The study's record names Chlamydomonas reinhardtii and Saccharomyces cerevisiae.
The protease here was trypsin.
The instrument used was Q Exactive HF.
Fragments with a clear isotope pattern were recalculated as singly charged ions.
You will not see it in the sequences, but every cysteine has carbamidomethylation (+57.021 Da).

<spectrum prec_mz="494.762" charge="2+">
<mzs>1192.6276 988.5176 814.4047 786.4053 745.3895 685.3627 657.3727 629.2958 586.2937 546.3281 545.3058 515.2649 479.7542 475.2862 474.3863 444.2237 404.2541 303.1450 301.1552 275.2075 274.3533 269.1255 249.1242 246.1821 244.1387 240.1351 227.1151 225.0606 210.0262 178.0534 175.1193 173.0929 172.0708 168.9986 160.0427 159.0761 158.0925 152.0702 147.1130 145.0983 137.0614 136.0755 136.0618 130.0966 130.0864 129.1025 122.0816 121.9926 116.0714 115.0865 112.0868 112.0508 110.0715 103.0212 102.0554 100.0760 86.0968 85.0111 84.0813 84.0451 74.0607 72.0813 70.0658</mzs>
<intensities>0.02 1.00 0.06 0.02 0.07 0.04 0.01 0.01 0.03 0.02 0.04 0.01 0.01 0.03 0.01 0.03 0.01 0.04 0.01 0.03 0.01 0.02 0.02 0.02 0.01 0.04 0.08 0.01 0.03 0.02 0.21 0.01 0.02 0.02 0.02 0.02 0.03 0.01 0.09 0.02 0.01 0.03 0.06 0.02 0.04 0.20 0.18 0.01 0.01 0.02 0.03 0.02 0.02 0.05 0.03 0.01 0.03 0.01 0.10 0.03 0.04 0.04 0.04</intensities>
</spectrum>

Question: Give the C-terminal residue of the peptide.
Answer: Arginine (R)

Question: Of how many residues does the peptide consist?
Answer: Residue count: 9.

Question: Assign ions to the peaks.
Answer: V immonium = 72.08; E-H2O immonium = 84.05; E immonium = 102.06; R-NH3 immonium = 112.09; y1-NH3 = 158.09; y1 = 175.12; b2-NH3 = 227.12; b2 = 244.14; b5-H2O++ = 249.12; b4 = 444.22; b5 = 515.26; y5 = 545.31; b6 = 586.29; a7 = 657.37; b7 = 685.36; y7 = 745.39; b8 = 814.40; prec = 988.52

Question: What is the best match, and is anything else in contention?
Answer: SRAEAAVER
Probability: 0.99

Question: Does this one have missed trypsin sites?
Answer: 1, namely after R2.

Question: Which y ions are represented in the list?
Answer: y1, y5 and y7.

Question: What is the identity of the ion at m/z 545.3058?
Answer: The m/z 545.3058 peak is y5, meaning the last 5 residues (AAVER), charge 1+.

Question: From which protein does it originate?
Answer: Ribosome biogenesis protein BRX1 (BRX1, Q08235, Saccharomyces cerevisiae), residues 262 to 270.